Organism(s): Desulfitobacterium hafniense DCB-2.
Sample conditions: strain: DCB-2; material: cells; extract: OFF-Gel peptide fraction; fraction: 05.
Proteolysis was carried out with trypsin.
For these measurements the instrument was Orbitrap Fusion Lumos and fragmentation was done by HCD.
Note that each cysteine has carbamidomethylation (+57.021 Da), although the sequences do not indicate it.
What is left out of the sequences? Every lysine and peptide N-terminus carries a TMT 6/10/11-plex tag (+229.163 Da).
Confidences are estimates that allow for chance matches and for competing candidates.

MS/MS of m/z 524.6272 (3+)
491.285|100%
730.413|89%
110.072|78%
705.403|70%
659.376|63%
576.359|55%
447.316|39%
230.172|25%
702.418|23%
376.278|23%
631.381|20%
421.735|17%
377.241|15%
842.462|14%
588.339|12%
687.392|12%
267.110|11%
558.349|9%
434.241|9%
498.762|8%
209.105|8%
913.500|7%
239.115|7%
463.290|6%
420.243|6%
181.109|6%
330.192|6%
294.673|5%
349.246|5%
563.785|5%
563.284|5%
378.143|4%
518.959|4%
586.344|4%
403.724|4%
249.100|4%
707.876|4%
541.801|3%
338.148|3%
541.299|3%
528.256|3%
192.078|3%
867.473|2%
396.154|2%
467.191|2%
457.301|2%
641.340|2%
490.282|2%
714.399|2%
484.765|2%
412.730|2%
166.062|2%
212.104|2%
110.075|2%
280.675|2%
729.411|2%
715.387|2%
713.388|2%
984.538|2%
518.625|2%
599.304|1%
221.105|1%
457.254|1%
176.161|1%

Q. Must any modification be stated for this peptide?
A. No, none to report.

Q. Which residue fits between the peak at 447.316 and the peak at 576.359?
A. The two peaks differ by 129.043; this matches glutamate (E), residue mass 129.043.

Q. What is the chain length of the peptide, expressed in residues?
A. 10 amino acid residues.

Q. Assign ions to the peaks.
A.
110.07 → imm. H
181.11 → AH-CO internal
209.11 → AH internal
212.10 → NP internal
230.17 → whole tag
239.12 → HE-CO internal
249.10 → HE-H2O internal
267.11 → HE internal
338.15 → AHE internal
349.25 → a1+
376.28 → y1+
377.24 → b1+
378.14 → HEE-H2O internal
396.15 → HEE internal
412.73 → y5-H2O++
421.74 → y5++
434.24 → b6++
447.32 → y2+
457.25 → y6++
463.29 → a2+
467.19 → AHEE internal
491.29 → b2+
498.76 → b7++
518.63 → prec-H2O+++
541.30 → y8++
541.80 → y8++ isotope
558.35 → y3-H2O+
563.28 → b8++
563.79 → b8++ isotope
576.36 → y3+
588.34 → b3+
631.38 → a4+
659.38 → b4+
687.39 → y4-H2O+
702.42 → a5+
705.40 → y4+
713.39 → b5-NH3+
730.41 → b5+
842.46 → y5+
867.47 → b6+
913.50 → y6+
984.54 → y7+

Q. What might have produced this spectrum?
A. FNPAAHEEAK (prob. 99%)

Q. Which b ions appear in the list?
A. b1, b2, b3, b4, b5, b6, b7 and b8.

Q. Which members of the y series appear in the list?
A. y1, y2, y3, y4, y5, y6, y7 and y8.

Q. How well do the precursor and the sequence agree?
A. Since the calculated m/z is 524.6243, the error works out to +5.6 ppm.